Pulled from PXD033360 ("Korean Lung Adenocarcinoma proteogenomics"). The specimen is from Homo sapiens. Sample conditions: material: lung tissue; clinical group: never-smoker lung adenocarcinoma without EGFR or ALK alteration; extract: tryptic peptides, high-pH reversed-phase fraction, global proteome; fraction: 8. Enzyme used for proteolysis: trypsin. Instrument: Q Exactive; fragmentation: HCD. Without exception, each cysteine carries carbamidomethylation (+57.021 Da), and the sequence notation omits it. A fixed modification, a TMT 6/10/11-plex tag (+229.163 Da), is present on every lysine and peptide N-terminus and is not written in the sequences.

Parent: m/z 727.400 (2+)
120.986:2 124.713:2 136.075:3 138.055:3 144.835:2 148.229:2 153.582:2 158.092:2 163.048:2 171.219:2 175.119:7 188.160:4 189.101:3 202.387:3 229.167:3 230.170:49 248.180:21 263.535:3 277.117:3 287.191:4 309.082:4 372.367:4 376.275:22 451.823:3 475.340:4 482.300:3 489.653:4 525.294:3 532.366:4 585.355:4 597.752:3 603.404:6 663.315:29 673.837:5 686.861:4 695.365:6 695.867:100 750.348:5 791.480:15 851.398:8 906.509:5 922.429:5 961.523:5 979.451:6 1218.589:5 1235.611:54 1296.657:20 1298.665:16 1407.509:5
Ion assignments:
376.275	y1 +K
475.340	y2 +V
532.366	y3 +G
603.404	y4 +A
791.480	y6 +ST
906.509	y7 +D
287.191	b1 +G
663.315	b5
750.348	b6 +S
851.398	b7 +T
922.429	b8 +A
979.451	b9 +G
230.170	intact tag
Peptide call: GSSSDSTAGVK, 99%
PTMs: only the fixed ones
Monoisotopic mass: 1452.7826 Da
Cleavages seen: 8 of 10
Source protein: Actin-histidine N-methyltransferase (SETD3, Q86TU7)
Measured neutral mass: 1452.785 Da
Residues whose order the peaks leave open: none